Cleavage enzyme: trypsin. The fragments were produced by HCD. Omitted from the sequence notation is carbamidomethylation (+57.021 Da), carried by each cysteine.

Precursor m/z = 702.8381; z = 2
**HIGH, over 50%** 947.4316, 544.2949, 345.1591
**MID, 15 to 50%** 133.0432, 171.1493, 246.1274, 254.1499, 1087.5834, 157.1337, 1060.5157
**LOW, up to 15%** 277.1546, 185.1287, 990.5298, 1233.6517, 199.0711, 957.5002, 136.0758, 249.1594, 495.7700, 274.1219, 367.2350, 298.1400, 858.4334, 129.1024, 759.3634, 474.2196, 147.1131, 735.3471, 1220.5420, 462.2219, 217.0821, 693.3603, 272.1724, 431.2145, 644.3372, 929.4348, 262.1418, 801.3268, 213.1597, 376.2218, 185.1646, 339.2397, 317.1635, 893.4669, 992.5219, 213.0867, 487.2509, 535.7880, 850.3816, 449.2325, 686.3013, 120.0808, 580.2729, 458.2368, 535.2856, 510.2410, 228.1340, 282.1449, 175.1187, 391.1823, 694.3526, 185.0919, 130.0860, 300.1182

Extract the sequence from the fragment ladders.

Taking the precursor at m/z 702.8381 with its charge of 2+, we get a neutral mass of 1403.662 Da.

y ions, from the C-terminus, starting at water plus a proton (19.018):
y1 147.1131: +128.0953 = K
y2 262.1418: +115.0287 = D
y3 391.1823: +129.0405 = E
y4 462.2219: +71.0396 = A
y(n) 735.3471: +273.1252 = a mass that would fit C(+57.02) + L/I, or S + W
y(n) 850.3816: +115.0345 = D
y(n) 947.4316: +97.0500 = P
y(n) 1060.5157: +113.0841 = L/I
y(n) 1220.5420: +160.0263 = C(+57.02)
From the last y ion to the whole peptide (MH+): 184.13 = a mass that would fit A + L/I

Here is the b series, read from the N-terminus and starting from a proton (1.007):
b2 185.1287: +184.1214 = a mass that would fit A + L/I
b3 345.1591: +160.0304 = C(+57.02)

Reading, N- to C-terminus: [184.1214]CLPD[273.1252]AEDK (unresolved stretches are given as masses). I and L are not distinguished.

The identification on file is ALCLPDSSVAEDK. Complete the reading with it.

Gap 184.1214 -> AL (184.121)
Gap 273.1252 -> SSV (273.132)
Total: 1403.660 Da calculated, 1403.662 Da from the precursor.

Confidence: 99%
Peaks accounted for: 947.4316 = y(9), 345.1591 = b(3), 133.0432 = imm(C(cam)), 157.1337 = a(2), 1060.5157 = y(10), 185.1287 = b(2), 129.1024 = y(1)-18, 474.2196 = y(9)^2, 147.1131 = y(1), 735.3471 = y(7), 1220.5420 = y(11), 462.2219 = y(4), 262.1418 = y(2), 317.1635 = a(3), 850.3816 = y(8), 391.1823 = y(3), 130.0860 = y(1)-17, 300.1182 = int(PDS)